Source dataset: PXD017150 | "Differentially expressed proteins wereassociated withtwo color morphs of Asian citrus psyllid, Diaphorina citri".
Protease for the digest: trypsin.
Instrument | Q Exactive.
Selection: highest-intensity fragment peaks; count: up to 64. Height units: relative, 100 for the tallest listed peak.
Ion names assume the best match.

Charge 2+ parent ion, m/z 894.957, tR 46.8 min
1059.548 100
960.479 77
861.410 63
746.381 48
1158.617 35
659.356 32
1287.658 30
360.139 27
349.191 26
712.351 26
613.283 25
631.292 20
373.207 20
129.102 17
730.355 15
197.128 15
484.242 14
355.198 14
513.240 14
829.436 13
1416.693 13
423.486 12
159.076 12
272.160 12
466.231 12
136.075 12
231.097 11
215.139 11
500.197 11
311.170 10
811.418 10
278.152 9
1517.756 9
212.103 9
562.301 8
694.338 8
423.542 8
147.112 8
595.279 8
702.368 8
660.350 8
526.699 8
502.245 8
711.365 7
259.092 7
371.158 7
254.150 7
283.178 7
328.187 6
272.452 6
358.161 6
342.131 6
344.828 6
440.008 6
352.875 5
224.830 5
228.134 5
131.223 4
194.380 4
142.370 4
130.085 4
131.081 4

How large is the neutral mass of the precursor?
That works out to 1787.899 Da: (m/z − 1.00728) × 2.

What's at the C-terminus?
K (lysine).

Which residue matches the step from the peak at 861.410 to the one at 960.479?
A residue mass of 99.068, that of valine (V), matches the observed gap of 99.069.

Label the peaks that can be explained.
147.11 [y1] | 278.15 [y2] | 349.19 [y3] | 562.30 [y5] | 659.36 [y6] | 746.38 [y7] | 861.41 [y8] | 960.48 [y9] | 1059.55 [y10] | 1158.62 [y11] | 1287.66 [y12] | 1416.69 [y13] | 1517.76 [y14] | 159.08 [b2] | 272.16 [b3] | 373.21 [b4] | 502.25 [b5] | 631.29 [b6] | 730.36 [b7] | 829.44 [b8] | 129.10 [y1-H2O] | 130.09 [y1-NH3] | 254.15 [b3-H2O] | 355.20 [b4-H2O] | 484.24 [b5-H2O] | 613.28 [b6-H2O] | 712.35 [b7-H2O] | 811.42 [b8-H2O] | 131.08 [a2] | 702.37 [a7] | 197.13 [int(LT-H2O)] | 212.10 [int(PN)] | 215.14 [int(LT)] | 231.10 [int(TE)] | 259.09 [int(EE)] | 311.17 [int(PNV)] | 328.19 [int(EVV)] | 342.13 [int(TEE-H2O)] | 358.16 [int(EEV)] | 360.14 [int(TEE)]

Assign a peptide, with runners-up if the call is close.
1) SALTEEVVVDSPNVAMK | very strong

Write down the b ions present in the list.
b2, b3, b4, b5, b6, b7 and b8.

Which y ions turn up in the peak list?
y1, y2, y3, y5, y6, y7, y8, y9, y10, y11, y12, y13 and y14.

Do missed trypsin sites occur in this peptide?
Missed sites: 0.